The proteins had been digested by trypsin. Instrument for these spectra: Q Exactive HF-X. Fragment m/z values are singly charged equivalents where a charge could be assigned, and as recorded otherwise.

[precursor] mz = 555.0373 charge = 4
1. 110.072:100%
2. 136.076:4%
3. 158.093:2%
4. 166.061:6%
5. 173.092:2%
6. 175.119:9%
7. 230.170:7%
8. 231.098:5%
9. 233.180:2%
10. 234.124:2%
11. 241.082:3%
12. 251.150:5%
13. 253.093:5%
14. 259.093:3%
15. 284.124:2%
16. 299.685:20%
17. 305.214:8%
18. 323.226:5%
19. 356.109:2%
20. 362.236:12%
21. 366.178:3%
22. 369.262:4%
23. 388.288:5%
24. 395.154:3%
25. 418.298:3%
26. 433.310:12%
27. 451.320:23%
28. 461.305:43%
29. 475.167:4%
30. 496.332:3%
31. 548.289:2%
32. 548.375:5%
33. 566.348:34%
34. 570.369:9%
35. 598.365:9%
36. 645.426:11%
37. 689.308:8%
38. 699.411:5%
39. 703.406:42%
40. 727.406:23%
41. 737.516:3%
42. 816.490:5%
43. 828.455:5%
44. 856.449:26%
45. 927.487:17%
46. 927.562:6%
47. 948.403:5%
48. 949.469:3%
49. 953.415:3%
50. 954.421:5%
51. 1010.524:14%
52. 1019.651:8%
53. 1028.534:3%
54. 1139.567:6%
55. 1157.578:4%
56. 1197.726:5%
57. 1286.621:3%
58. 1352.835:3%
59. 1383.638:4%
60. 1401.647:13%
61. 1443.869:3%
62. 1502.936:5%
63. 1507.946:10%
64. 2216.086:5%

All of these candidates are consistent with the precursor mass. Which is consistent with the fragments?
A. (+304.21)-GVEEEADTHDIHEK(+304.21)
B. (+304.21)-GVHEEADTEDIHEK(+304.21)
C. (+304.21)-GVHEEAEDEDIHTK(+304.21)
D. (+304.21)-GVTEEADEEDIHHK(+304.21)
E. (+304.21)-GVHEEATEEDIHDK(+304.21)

(+304.21)-GVHEEATEEDIHDK(+304.21), option E.

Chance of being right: 0.99
Peak labels: {"y1": 451.320, "y2": 566.348, "y3": 703.406, "y4": 816.490, "b1": 362.236, "b2": 461.305, "b3": 598.365, "b3++": 299.685, "b4": 727.406, "b5": 856.449, "b6": 927.487, "b7": 1028.534, "b8": 1157.578, "b9": 1286.621, "b10": 1401.647, "b7-H2O": 1010.524, "b8-H2O": 1139.567, "b10-H2O": 1383.638, "a2": 433.310, "a3": 570.369, "a4": 699.411, "a5": 828.455, "internal AT": 173.092, "internal TE": 231.098, "internal EE-H2O": 241.082, "internal IH": 251.150, "internal HD": 253.093, "internal EE": 259.093, "internal VHE": 366.178, "internal TEED": 475.167, "Imm-H": 110.072, "intact tag": 305.214}